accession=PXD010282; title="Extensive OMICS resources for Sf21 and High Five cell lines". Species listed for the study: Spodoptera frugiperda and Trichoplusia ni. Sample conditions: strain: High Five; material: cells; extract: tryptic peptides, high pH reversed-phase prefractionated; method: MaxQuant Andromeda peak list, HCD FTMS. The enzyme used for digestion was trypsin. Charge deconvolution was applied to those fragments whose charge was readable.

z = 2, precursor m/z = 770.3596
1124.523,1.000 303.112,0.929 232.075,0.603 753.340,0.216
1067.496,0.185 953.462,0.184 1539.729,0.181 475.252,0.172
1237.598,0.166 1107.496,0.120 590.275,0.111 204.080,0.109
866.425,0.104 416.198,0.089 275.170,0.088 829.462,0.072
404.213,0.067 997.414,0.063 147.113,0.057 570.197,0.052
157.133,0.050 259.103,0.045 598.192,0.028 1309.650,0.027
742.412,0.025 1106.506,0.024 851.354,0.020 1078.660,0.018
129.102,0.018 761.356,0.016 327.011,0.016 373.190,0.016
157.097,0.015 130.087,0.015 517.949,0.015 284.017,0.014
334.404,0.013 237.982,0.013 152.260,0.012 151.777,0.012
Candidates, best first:
* (carb)-GMAIGNSLYDAEGAK, highly likely, 85%
Mods: carbamylation on the N-terminus | Share of listed intensity explained: 87% | Cleavages seen: 12 of 14 | Order not shown by the fragments: G1-M2, G13-A14
Fragment assignments: y1-H2O 129.102, y1-NH3 130.087, y1 147.113, a2 204.080, b2 232.075, GNS internal 259.103, y3 275.170, b3 303.112, MAIG internal 373.190, y4 404.213, b4 416.198, y5 475.252, y6 590.275, y7 753.340, precursor-H2O 2+ 761.356, y8 866.425, y9 953.462, y10 1067.496, y11-H2O 1106.506, y11-NH3 1107.496, y11 1124.523, y12 1237.598